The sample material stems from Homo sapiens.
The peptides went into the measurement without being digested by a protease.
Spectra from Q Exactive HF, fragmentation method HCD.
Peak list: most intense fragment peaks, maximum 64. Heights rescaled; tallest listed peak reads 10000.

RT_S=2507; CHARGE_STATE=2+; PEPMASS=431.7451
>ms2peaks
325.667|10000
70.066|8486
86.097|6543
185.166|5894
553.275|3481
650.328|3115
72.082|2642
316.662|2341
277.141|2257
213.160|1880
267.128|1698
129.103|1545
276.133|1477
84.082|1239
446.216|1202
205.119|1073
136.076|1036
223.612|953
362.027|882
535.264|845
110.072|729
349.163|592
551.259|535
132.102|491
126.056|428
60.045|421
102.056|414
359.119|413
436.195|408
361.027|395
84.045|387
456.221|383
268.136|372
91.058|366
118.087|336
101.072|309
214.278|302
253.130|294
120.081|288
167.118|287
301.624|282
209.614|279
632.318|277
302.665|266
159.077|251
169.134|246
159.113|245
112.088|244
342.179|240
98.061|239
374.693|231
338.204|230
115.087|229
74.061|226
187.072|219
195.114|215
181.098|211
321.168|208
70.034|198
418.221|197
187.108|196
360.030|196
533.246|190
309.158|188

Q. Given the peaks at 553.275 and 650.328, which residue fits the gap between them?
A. A gap of 97.053 fits proline (P), residue mass 97.053.

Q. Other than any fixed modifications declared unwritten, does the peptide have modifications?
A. None.

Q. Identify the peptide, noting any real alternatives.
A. IVPPGGHSV
Conf.: confident, 99%

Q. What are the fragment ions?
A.
ion	m/z
imm S	60.045
imm P	70.066
imm V	72.082
imm L/I	86.097
imm H	110.072
y1	118.087
internal-PP-CO	167.118
a2	185.166
y2-H2O	187.108
internal-PP	195.114
y2	205.119
b2	213.160
y6-H2O²⁺	268.136
y6²⁺	277.141
internal-PPGG	309.158
y7-H2O²⁺	316.662
y7²⁺	325.667
y3	342.179
internal-PGGH	349.163
internal-PGGHS	436.195
internal-PPGGH	446.216
y5	456.221
internal-PPGGHS	533.246
y6-H2O	535.264
y6	553.275
y7-H2O	632.318
y7	650.328

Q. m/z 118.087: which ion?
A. The ion y1 gives the peak at m/z 118.087; it corresponds to the last residue (V), charge 1+.

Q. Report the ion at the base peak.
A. Peak m/z 325.667 -> y7²⁺: the last 7 residues (PPGGHSV), charge 2+.

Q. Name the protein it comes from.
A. Genetic suppressor element 1 (GSE1, Q14687), residues 109 to 117.